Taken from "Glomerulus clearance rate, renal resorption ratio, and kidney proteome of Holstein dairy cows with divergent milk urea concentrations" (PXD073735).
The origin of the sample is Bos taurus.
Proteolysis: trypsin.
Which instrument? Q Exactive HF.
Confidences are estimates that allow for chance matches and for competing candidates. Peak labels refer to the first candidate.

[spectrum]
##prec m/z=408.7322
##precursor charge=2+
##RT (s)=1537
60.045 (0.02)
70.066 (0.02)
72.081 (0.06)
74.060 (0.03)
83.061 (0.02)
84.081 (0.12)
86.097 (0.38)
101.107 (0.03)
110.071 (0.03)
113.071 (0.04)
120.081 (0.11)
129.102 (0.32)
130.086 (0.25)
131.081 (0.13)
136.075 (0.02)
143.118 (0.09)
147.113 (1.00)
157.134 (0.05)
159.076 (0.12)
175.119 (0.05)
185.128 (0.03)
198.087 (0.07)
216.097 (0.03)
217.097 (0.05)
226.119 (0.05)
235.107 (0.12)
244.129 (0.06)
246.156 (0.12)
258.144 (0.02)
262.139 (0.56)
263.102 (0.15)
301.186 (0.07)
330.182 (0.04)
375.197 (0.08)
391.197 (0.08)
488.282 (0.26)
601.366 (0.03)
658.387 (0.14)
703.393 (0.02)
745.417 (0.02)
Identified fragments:
- imm S, 60.045
- imm L/I, 86.097
- a2+, 131.081
- b2+, 159.076
- y1+, 175.119
- b3-H2O+, 198.087
- b3+, 216.097
- y2+, 246.156
- internal SGI, 258.144
- y5++, 301.186
- y3+, 375.197
- y4+, 488.282
- y5+, 601.366
- y6+, 658.387
- y7+, 745.417
Sequence: ASGILEAR
Estimated probability: 99%
Mass error: -0.3 ppm; Share of listed intensity explained: 32%; Backbone bonds with an ion: 7 of 7; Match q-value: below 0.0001; Taxon: Bos taurus